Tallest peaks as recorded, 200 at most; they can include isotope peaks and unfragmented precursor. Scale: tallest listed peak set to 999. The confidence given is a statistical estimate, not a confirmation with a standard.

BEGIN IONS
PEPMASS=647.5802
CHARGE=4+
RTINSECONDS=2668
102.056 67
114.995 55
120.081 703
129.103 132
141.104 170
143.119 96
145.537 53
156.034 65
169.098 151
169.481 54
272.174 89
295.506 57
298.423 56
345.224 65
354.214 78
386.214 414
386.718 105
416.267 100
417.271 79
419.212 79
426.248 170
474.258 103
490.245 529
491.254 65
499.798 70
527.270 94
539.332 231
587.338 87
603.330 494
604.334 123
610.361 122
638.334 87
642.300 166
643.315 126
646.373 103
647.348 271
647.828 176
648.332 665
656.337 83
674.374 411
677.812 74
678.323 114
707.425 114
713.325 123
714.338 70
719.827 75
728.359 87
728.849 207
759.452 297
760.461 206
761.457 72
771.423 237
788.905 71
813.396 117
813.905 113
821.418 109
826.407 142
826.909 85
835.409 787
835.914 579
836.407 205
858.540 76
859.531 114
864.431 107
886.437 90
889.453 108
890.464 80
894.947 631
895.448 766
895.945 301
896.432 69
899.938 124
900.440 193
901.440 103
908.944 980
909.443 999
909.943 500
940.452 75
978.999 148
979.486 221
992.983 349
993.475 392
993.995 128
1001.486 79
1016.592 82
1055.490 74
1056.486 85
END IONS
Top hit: EIDRLFDDTFRGFGFPALAM[+15.9949]PR (fairly confident, 90%)
Monoisotopic mass: 2586.2689 Da; Share of listed intensity explained: 52%; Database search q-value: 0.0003; Neutral mass: 2586.292 Da; Order taken from the database: E1-D7, D8-G14, P21-R22
Fragment ions:
a1	102.056
imm(F)	120.081
int. PA-CO	141.104
int. PA	169.098
y2	272.174
y7-CH4SO²⁺	354.214
y7²⁺	386.214
y7²⁺ iso1	386.718
y3	419.212
y4-CH4SO	426.248
y4	490.245
y5-CH4SO	539.332
y5	603.330
y5 iso1	604.334
p-NH3⁴⁺	643.315
y6	674.374
y7-CH4SO	707.425
y7	771.423
b14-H2O²⁺	826.407
b14-H2O²⁺ iso1	826.909
b14²⁺	835.409
b14²⁺ iso1	835.914
b7	889.453
b7 iso1	890.464
b15-H2O²⁺	899.938
b15-NH3²⁺	900.440
b15²⁺	908.944
b15²⁺ iso1	909.443
b15²⁺ iso2	909.943
b17²⁺	992.983
Apparently also in the isolation window: LRGYVGLVTGLTADLDNLADHSGAR, charge 4, m/z 646.85; its peaks: y5 527.270, y6 642.300, b6 646.373, b7 759.452, b10 1016.592, y10 1055.490

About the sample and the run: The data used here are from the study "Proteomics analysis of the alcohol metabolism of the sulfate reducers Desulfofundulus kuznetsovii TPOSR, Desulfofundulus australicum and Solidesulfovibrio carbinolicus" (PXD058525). Sample details: material: cells; genotype: wild type; treatment: electron donor: methanol; dose: 20 mM; medium: sulfate basal medium with cobalt and vitamin B12; time: mid-exponential phase. The proteins were cleaved with trypsin. Peptides were fragmented with HCD and the spectra were recorded on Orbitrap Exploris 480.